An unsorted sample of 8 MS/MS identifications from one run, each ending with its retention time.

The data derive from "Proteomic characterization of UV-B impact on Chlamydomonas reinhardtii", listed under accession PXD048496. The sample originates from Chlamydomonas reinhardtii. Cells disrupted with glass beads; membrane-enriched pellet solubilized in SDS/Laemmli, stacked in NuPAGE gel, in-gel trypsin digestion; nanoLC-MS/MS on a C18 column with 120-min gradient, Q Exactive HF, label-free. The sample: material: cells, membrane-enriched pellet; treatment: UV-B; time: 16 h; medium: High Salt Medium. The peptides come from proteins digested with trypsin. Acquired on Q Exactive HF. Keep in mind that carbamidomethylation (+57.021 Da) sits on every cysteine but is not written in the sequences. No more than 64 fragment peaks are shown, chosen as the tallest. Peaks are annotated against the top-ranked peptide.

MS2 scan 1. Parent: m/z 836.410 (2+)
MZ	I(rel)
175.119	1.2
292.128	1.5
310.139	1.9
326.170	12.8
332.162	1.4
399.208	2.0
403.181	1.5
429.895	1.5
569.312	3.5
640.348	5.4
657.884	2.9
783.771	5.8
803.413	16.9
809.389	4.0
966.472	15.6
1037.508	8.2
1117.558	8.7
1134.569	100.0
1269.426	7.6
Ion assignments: 175.119 = y1 +R; 399.208 = y3 +HS; 569.312 = y5 +GI; 640.348 = y6 +A; 803.413 = y7 +Y; 966.472 = y8 +Y; 1037.508 = y9 +A; 1134.569 = y10 +P; 310.139 = b3 +(pyro)-QTP; 1117.558 = y10-NH3; 292.128 = b3-H2O; 326.170 = internal PLD; 332.162 = internal PAY
Plausible peptides:
#1 (pyro)-QTPLDPAYYAGIHSR (0.99)
RT: 53.3 min

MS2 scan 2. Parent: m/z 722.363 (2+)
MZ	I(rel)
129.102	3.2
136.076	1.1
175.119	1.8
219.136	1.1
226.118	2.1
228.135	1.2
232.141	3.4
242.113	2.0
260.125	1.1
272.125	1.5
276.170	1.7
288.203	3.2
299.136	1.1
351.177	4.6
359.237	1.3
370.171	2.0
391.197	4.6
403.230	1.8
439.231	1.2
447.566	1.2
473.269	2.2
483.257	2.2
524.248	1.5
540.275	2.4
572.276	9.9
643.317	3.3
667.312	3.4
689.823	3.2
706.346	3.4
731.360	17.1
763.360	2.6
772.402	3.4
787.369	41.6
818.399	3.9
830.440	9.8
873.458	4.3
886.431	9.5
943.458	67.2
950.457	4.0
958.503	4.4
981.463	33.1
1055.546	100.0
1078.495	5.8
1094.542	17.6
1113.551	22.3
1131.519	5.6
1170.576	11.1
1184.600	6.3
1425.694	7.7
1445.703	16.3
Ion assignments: 175.119 = y1 +R; 232.141 = y2 +G; 572.276 = y6; 643.317 = y7 +A; 787.369 = y9 +GS; 886.431 = y10 +V; 943.458 = y11 +G; 1113.551 = y13 +GL; 1184.600 = y14 +A; 260.125 = b3 +TSA; 242.113 = b3-H2O; 370.171 = b5-H2O; 483.257 = b6-H2O; 540.275 = b7-H2O; 226.118 = internal APG; 228.135 = internal GLG
Plausible peptides:
#1 TSAAGLGVGSAPGADGR (0.99)
RT: 14.6 min

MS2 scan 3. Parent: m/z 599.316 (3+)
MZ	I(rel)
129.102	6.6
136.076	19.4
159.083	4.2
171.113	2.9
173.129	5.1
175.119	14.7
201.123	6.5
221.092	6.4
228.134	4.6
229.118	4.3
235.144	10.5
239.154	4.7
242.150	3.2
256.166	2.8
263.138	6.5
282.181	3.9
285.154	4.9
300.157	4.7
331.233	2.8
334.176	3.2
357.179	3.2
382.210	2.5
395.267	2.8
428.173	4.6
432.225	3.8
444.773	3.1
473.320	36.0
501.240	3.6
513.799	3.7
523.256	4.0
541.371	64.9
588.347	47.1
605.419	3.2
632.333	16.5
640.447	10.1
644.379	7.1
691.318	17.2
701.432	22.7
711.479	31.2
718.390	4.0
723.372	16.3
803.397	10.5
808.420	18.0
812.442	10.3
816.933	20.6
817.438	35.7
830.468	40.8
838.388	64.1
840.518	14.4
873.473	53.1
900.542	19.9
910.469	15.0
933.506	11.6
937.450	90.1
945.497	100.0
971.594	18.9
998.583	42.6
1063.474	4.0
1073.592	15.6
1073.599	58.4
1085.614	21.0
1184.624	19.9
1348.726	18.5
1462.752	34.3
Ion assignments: 175.119 = y1 +R; 473.320 = y4 +GLK; 588.347 = y5 +D; 701.432 = y6 +L; 830.468 = y7 +E; 945.497 = y8 +D; 1073.592 = y9 +K; 1348.726 = y11 +FQ; 1462.752 = y12 +N; 816.933 = y14²⁺ +GI; 221.092 = b2 +YG; 334.176 = b3 +I; 1184.624 = y10-NH3; 723.372 = y12-NH3²⁺; 808.420 = y14-NH3²⁺; 285.154 = internal GIN; 432.225 = internal GINF; 136.076 = imm. Y; 817.438 = y14²⁺+i
Plausible peptides:
#1 YGINFQKDELDGLKR (0.99)
RT: 33.6 min

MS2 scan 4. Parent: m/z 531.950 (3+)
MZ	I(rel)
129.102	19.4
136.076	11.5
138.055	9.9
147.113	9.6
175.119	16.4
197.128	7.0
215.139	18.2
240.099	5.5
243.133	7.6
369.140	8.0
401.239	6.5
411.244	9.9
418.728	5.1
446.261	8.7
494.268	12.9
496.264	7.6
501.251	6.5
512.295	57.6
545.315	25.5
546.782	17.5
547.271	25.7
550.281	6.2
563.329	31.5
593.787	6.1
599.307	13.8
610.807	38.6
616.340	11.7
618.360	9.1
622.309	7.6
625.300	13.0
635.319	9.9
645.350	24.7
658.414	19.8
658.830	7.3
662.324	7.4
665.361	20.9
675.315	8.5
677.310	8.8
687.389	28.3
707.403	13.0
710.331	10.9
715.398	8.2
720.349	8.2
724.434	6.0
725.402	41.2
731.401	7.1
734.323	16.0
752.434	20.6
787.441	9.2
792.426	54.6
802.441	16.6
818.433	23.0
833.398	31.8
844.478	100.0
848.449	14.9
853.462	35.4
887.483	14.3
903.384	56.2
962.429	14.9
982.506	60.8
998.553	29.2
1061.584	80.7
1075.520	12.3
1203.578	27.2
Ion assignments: 175.119 = y1 +R; 411.244 = y3 +HV; 512.295 = y4 +T; 725.402 = y6 +NV; 853.462 = y7 +Q; 982.506 = y8 +E; 243.133 = b2 +EL; 707.403 = y6-H2O; 418.728 = y7-NH3²⁺; 546.782 = y9-H2O²⁺; 547.271 = y9-NH3²⁺; 610.807 = y10-H2O²⁺; 215.139 = a2
Plausible peptides:
#1 ELLQQEQNVTHVR (0.99)
RT: 15.3 min

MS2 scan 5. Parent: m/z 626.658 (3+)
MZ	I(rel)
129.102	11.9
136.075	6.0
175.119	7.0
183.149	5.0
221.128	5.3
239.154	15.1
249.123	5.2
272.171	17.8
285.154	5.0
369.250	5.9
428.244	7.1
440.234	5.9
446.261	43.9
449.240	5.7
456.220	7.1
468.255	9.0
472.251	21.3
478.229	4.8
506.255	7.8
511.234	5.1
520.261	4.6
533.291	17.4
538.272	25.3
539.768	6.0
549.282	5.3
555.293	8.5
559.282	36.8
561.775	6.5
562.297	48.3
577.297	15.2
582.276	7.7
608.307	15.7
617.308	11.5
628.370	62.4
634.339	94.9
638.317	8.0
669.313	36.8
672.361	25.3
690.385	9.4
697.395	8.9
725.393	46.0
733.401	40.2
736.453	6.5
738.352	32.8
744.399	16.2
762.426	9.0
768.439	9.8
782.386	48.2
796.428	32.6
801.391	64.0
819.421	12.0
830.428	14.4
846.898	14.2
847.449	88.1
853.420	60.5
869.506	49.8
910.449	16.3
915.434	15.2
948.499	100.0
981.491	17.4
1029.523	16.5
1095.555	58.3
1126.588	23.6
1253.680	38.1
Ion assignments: 175.119 = y1 +R; 272.171 = y2 +P; 538.272 = y4 +HE; 669.313 = y5 +M; 981.491 = y8 +QAL; 577.297 = y10²⁺ +AT; 468.255 = b4; 555.293 = b5 +S; 725.393 = b7 +AV; 796.428 = b8 +A; 449.240 = b9²⁺ +T; 520.261 = y4-H2O; 608.307 = b6-H2O; 440.234 = b9-H2O²⁺; 697.395 = a7; 768.439 = a8; 511.234 = internal LMHE
Plausible peptides:
#1 RPVDSAVATQALMHEPR (0.99)
Probably co-isolated: GVFTNVTSPTTK, 2+, precursor 626.33. Ions: 446.261 = y4; 533.291 = y5; 634.339 = y6; 847.449 = y8; 948.499 = y9
RT: 20.2 min

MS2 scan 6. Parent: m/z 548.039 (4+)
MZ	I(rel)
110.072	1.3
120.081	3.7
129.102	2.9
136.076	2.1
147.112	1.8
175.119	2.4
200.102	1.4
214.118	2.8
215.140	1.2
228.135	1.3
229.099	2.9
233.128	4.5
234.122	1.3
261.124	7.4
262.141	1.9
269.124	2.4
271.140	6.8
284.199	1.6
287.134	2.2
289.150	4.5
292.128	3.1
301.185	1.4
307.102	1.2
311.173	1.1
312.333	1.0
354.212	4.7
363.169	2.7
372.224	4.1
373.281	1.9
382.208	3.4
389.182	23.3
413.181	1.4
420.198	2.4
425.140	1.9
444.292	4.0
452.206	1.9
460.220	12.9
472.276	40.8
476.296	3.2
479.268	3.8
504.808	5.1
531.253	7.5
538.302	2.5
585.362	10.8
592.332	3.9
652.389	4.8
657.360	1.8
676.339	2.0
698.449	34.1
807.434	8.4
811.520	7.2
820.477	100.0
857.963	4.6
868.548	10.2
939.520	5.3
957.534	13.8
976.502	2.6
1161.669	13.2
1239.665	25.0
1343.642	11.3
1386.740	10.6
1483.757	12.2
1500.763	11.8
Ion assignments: 175.119 = y1 +R; 444.292 = y4 +GVL; 652.389 = y6 +AH; 820.477 = y8 +PA; 957.534 = y9 +H; 479.268 = y9²⁺; 1239.665 = y12 +GPQ; 1386.740 = y13 +F; 1500.763 = y14 +N; 807.434 = y15²⁺ +L; 857.963 = y16²⁺ +T; 214.118 = b2 +VN; 1483.757 = y14-NH3; 676.339 = b12-H2O²⁺; 215.140 = internal TL; 228.135 = internal LN; 363.169 = internal NFT; 420.198 = internal GPQH; 110.072 = imm. H; 120.081 = imm. F
Plausible peptides:
#1 VNNFTLNFGPQHPAAHGVLR (0.99)
RT: 39.3 min

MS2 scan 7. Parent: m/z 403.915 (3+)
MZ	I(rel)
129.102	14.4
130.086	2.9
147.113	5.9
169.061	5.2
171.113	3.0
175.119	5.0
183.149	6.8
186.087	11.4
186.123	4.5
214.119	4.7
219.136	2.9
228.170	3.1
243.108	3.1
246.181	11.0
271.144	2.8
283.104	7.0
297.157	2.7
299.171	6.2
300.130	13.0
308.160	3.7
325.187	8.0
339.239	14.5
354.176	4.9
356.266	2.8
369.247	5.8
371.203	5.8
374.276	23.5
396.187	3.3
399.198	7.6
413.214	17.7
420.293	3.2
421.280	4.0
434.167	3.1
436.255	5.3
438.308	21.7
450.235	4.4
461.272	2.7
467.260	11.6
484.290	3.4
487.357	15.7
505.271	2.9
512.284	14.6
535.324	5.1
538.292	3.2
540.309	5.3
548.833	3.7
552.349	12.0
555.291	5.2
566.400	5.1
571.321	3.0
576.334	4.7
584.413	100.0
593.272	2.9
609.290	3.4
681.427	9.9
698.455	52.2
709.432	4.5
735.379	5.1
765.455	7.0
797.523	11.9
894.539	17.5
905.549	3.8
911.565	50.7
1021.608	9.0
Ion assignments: 147.113 = y1 +K; 246.181 = y2 +V; 374.276 = y3 +K; 487.357 = y4 +I; 584.413 = y5 +P; 698.455 = y6 +N; 797.523 = y7 +V; 911.565 = y8 +N; 171.113 = b2 +IG; 299.171 = b3 +Q; 413.214 = b4 +N; 512.284 = b5 +V; 129.102 = y1-H2O; 130.086 = y1-NH3; 228.170 = y2-H2O; 356.266 = y3-H2O; 681.427 = y6-NH3; 894.539 = y8-NH3; 540.309 = y10-NH3²⁺; 396.187 = b4-NH3; 484.290 = a5; 186.087 = internal GQ; 186.123 = internal NV-CO; 214.119 = internal NV; 243.108 = internal QN; 300.130 = internal GQN; 325.187 = internal NPI; 339.239 = internal PIK; 399.198 = internal GQNV; 438.308 = internal PIKV
Plausible peptides:
#1 IGQNVNPIKVK (0.99)
RT: 13.4 min

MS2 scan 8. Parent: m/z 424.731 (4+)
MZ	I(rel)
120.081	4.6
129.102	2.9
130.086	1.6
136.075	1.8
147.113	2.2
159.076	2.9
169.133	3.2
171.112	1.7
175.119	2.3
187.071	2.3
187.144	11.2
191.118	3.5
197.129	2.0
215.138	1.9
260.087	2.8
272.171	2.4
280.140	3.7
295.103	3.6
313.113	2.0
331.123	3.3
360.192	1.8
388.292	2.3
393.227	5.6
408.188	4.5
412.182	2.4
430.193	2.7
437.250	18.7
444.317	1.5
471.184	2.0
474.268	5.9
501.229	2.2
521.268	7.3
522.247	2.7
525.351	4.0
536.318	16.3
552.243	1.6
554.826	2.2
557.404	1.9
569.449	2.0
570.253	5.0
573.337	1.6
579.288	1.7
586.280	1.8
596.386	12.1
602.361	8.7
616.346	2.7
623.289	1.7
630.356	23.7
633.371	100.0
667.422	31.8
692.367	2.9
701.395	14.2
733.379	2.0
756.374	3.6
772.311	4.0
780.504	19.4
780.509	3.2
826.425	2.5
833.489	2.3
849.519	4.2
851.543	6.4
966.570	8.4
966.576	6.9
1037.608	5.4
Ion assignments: 147.113 = y1 +K; 388.292 = y3 +LK; 525.351 = y4 +H; 596.386 = y5 +A; 667.422 = y6 +A; 780.509 = y7 +L; 851.543 = y8 +A; 966.576 = y9 +D; 1037.608 = y10 +A; 554.826 = y11²⁺ +A; 171.112 = b2 +VA; 430.193 = b5 +SGD; 501.229 = b6 +A; 129.102 = y1-H2O; 130.086 = y1-NH3; 412.182 = b5-H2O; 570.253 = b7-H2O; 260.087 = internal SGD; 280.140 = internal AAH; 331.123 = internal ASGD; 393.227 = internal LAAH
Plausible peptides:
#1 VASGDASAADALAAHLKK (0.99)
RT: 21.3 min